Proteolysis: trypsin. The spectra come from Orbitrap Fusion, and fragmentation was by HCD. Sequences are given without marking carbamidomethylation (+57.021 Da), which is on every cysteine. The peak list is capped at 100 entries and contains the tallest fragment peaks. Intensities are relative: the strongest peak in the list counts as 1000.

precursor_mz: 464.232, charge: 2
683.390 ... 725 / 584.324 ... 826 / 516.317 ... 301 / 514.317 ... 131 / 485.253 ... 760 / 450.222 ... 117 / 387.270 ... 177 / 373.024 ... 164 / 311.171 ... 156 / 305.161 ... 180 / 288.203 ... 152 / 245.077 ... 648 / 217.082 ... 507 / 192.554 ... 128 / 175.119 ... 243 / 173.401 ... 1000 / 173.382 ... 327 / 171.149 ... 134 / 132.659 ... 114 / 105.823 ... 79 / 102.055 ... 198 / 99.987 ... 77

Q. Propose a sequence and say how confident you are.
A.
- DEVVYFR [confident, 98%]

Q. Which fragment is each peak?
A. imm E (102.055), y1 (175.119), a2 (217.082), b2 (245.077), y2-17 (305.161), y3 (485.253), y4 (584.324), y5 (683.390)

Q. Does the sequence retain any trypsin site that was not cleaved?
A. No missed cleavages.